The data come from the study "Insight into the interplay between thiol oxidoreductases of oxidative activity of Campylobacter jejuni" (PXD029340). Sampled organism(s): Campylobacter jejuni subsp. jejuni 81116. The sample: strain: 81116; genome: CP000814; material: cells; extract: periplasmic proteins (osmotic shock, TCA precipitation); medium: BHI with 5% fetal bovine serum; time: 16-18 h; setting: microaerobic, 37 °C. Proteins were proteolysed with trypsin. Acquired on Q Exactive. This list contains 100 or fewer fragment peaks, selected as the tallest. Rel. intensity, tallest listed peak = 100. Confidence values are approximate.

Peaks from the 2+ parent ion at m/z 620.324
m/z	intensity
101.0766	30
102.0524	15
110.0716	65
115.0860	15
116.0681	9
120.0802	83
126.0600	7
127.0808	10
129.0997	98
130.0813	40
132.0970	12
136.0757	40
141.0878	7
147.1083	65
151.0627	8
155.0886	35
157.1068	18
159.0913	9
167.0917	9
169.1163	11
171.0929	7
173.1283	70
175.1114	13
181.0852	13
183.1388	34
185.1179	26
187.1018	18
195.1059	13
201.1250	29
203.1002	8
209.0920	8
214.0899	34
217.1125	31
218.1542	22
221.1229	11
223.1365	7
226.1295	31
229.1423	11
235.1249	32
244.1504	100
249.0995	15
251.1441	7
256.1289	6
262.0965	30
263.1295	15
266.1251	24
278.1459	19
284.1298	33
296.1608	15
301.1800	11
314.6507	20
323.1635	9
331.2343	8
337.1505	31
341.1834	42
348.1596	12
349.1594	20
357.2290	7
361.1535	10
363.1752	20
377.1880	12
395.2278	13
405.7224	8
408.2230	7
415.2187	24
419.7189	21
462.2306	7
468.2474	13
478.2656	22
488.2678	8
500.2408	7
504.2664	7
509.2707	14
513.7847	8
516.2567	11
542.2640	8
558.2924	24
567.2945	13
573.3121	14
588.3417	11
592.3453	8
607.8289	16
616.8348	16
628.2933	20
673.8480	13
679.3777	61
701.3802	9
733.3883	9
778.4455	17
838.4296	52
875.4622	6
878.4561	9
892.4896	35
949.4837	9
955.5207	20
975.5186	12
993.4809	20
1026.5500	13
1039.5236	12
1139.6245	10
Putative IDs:
  SLM(+15.99)NVSFNIAK (confidence 99%)
Theoretical neutral mass: 1238.6329 Da; Bonds covered: 6 of 10; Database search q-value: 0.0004; From protein: Phosphoserine aminotransferase (serC, A8FKB5); Residues: 291-301; Protein's organism: Campylobacter jejuni; Neutral mass: 1238.633 Da
Fragment ions:
mz,ion
331.2343,y3 +IAK
592.3453,y5 +FN
679.3777,y6 +S
778.4455,y7 +V
892.4896,y8 +N
1039.5236,y9 +M(+15.99)
201.1250,b2 +SL
348.1596,b3 +M(+15.99)
875.4622,y8-17
173.1283,a2
120.0802,imm(F)